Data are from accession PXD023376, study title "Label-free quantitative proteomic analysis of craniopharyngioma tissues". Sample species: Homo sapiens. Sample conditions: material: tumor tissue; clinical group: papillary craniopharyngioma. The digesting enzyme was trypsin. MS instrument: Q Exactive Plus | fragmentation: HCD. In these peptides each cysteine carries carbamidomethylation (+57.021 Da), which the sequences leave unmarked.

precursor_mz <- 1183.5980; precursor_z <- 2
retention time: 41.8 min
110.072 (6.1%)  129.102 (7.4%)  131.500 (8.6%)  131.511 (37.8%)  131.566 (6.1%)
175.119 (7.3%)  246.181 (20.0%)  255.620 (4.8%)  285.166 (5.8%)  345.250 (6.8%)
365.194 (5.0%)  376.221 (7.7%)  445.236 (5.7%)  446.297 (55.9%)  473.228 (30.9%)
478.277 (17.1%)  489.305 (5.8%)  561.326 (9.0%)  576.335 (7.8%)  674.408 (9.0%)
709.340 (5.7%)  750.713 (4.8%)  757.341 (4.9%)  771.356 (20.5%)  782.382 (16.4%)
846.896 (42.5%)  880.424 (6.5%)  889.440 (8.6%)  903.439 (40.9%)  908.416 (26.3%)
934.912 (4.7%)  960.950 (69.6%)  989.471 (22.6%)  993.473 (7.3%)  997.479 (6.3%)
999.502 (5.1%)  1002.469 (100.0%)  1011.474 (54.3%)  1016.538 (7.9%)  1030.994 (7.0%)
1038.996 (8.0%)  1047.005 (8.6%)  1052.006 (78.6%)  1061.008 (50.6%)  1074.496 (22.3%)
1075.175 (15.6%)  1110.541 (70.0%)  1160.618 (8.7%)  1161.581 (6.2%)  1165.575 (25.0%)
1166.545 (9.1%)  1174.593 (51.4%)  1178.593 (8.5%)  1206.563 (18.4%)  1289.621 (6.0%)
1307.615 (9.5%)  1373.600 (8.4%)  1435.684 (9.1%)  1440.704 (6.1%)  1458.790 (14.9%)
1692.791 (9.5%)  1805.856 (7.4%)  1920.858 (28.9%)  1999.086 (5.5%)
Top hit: RGAGM[Oxidation]PGQHGQITQQELDTVVK [about even, 55%] or RGAGMP[Oxidation]GQHGQITQQELDTVVK [about even, 45%]
Protein match: Protein ERGIC-53 (LMAN1, P49257)
Fragment matches (best match): y2 = 246.181 | y3 = 345.250 | y4 = 446.297 | y5 = 561.326 | y6 = 674.408 | y10 = 1160.618 | y13 = 1458.790 | b3 = 285.166 | b8 = 771.356 | b9 = 908.416 | b12 = 1206.563 | b13 = 1307.615 | b14 = 1435.684 | b15^2 = 782.382 | b16 = 1692.791 | b16^2 = 846.896 | b17 = 1805.856 | b17^2 = 903.439 | b18^2 = 960.950 | b19^2 = 1011.474 | b20^2 = 1061.008 | b21^2 = 1110.541 | y1-18 = 129.102 | b13-18 = 1289.621 | b14-18^2 = 709.340 | b19-18^2 = 1002.469 | b20-18^2 = 1052.006 | a9 = 880.424 | precursor-18^2 = 1174.593 | H immonium = 110.072